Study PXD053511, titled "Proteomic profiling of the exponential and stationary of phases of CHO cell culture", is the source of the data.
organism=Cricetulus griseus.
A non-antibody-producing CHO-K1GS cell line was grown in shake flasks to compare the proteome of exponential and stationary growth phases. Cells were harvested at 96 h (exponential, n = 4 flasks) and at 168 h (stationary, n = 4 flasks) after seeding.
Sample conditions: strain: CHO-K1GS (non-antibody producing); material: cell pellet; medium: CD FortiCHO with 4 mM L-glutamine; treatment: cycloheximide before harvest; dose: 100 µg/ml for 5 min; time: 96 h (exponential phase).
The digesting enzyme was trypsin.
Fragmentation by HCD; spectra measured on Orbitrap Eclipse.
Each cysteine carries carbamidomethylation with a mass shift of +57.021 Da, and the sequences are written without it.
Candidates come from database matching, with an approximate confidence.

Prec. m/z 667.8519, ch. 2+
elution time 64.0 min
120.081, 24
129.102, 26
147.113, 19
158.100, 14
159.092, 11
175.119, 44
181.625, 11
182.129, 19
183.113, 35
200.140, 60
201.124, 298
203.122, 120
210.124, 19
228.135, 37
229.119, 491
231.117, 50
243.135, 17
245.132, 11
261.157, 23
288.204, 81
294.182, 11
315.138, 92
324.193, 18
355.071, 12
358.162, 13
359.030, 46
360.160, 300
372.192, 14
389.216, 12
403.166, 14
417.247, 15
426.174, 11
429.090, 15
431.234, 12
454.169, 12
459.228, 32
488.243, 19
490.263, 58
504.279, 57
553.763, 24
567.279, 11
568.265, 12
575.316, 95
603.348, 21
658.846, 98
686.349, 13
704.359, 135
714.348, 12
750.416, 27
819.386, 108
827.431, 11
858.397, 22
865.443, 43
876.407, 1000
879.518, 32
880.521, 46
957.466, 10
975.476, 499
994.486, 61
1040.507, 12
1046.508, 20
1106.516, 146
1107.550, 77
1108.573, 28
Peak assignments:
y(1) +K: 147.113
y(2) +N: 261.157
y(3) +Q: 389.216
y(4) +T: 490.263
y(5) +I: 603.348
y(6) +F: 750.416
y(7) +D: 865.443
y(8) +E: 994.486
b(2) +QV: 228.135
y(1)-H2O: 129.102
y(3)-NH3: 372.192
b(2)-H2O: 210.124
b(3)-NH3: 324.193
b(5)-H2O: 567.279
b(5)-NH3: 568.265
b(6)-H2O: 714.348
b(7)-H2O: 827.431
a(2): 200.140
prec-H2O 2+: 658.846
immonium F: 120.081
Proposed sequence: QVIEDFITQNK, probability 90%
Chemical formula: C59H95N15O20 | Explained intensity: 13% | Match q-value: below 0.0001 | Source protein: DnaJ homolog subfamily C member 16 (Dnajc16, G3I956) | Position in protein: 346-356 | Species: Cricetulus griseus
Probable co-eluting peptide: DLMVGDEASELR, charge 2, m/z 667.82; its peaks: y(1) 175.119, b(2) 229.119, y(2) 288.204, b(3) 360.160, y(3) 417.247, b(4) 459.228, y(4) 504.279, y(5) 575.316, y(6) 704.359, y(7) 819.386, y(8) 876.407, y(9) 975.476, y(10) 1106.516